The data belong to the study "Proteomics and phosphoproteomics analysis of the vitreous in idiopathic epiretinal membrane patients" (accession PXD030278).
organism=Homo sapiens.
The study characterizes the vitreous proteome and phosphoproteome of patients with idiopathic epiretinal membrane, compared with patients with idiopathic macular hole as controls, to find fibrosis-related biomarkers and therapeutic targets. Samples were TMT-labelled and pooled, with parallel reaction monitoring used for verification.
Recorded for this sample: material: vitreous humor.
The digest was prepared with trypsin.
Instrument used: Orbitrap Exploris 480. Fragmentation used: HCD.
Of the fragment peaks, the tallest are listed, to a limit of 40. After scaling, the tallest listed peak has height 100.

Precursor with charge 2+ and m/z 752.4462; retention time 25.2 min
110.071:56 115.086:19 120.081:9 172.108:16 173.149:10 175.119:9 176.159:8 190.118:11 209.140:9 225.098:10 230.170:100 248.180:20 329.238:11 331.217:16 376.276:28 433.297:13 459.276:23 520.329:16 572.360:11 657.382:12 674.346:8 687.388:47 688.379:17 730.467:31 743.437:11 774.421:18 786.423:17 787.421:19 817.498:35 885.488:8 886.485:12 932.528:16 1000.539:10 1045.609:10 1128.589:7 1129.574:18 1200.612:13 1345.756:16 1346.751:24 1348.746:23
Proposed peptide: [+229.1629]-TQIDSPLSGK[+229.1629] (99%)
PTMs: a TMT 6/10/11-plex tag on the N-terminus and a TMT 6/10/11-plex tag on K10; Theoretical neutral mass: 1502.8710 Da; Precursor mass error: +4.5 ppm; Intensity explained: 49%; Protein's organism: Homo sapiens; Precursor neutral mass: 1502.878 Da; Order not fixed by the main ion series: P6-L7
Matched peaks: {"tag ion": 230.170, "b1": 331.217, "y1": 376.276, "y2": 433.297, "b2": 459.276, "y3": 520.329, "b3": 572.360, "b4": 687.388, "y5": 730.467, "parent-H2O 2+": 743.437, "b5": 774.421, "y6": 817.498, "y7": 932.528, "y8": 1045.609}